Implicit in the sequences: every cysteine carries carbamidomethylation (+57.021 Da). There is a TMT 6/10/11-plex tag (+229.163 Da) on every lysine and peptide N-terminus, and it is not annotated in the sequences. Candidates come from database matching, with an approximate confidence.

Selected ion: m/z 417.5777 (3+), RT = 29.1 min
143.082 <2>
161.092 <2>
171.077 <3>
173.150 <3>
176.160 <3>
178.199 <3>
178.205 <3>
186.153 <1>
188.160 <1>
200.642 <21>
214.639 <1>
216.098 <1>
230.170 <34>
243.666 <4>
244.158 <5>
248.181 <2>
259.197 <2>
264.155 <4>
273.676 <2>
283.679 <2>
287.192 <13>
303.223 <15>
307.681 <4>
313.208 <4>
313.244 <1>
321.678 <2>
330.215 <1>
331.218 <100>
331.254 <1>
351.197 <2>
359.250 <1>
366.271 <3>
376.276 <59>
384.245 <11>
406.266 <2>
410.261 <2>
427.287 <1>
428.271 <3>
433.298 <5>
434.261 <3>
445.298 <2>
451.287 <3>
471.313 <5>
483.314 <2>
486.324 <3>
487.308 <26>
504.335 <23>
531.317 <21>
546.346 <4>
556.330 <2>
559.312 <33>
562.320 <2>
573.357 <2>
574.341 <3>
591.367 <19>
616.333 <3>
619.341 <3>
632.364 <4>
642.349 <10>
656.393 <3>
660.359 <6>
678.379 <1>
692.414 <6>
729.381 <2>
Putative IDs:
1. TPMTSQK	0.99
Modifications: only the fixed ones
Chemical formula: C48[13C]8H97N11[15N]2O16S
Precursor error: +0.5 ppm
Cleavages seen: 6 of 6
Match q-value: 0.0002
Identified fragments:
143.082 <2> none
161.092 <2> none
171.077 <3> none
173.150 <3> none
176.160 <3> none
178.199 <3> none
178.205 <3> none
186.153 <1> none
188.160 <1> none
200.642 <21> none
214.639 <1> none
216.098 <1> internal-SQ
230.170 <34> whole tag
243.666 <4> none
244.158 <5> y2-NH3++
248.181 <2> none
259.197 <2> none
264.155 <4> none
273.676 <2> none
283.679 <2> none
287.192 <13> none
303.223 <15> a1
307.681 <4> none
313.208 <4> none
313.244 <1> none
321.678 <2> none
330.215 <1> none
331.218 <100> b1
331.254 <1> none
351.197 <2> none
359.250 <1> y1-NH3
366.271 <3> none
376.276 <59> y1
384.245 <11> none
406.266 <2> none
410.261 <2> b2-H2O
427.287 <1> none
428.271 <3> b2
433.298 <5> none
434.261 <3> none
445.298 <2> none
451.287 <3> none
471.313 <5> none
483.314 <2> none
486.324 <3> y2-H2O
487.308 <26> y2-NH3
504.335 <23> y2
531.317 <21> a3
546.346 <4> none
556.330 <2> none
559.312 <33> b3
562.320 <2> none
573.357 <2> y3-H2O
574.341 <3> y3-NH3
591.367 <19> y3
616.333 <3> none
619.341 <3> none
632.364 <4> a4
642.349 <10> b4-H2O
656.393 <3> none
660.359 <6> b4
678.379 <1> none
692.414 <6> y4
729.381 <2> b5-H2O

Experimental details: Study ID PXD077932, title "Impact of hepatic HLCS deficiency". The sample analysed here came from Mus musculus. Proteins were proteolysed with trypsin. Tandem mass spectra were obtained on Orbitrap Fusion Lumos by means of HCD fragmentation.